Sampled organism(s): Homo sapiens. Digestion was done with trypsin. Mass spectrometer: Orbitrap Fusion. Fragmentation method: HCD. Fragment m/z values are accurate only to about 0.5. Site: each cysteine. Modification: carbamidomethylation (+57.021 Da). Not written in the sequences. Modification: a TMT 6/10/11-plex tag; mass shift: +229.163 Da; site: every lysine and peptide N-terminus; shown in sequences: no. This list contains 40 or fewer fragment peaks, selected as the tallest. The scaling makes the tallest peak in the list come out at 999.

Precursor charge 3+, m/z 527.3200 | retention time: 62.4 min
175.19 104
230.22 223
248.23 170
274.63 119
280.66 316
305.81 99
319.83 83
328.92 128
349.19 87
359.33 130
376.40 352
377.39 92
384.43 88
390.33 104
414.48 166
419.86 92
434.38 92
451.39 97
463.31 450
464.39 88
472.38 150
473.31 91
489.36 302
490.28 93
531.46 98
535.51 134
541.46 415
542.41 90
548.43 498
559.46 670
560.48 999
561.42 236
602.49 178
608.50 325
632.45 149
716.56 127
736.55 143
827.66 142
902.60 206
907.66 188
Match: ELSPPPGLPSK
Chance of being right: 99%
Competing matches: none
Mods: only the fixed ones
Mass error: -0.3 ppm
Intensity explained: 43%
Cleavages seen: 6 of 10
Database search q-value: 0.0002
Source protein: Kinesin-like protein KIF21A (KIF21A, Q7Z4S6)
Location: 1210-1220
Taxon: Homo sapiens
Order not shown by the fragments: S3-P5, P6-G7, P9-S10
Annotation: b1 = 359.33, y1 = 376.40, y6++ = 414.48, b2 = 472.38, a3 = 531.46, b3-H2O = 541.46, b3 or b9++ = 559.46, y3 = 560.48, y3 isotope = 561.42, y6 = 827.66, b7 = 907.66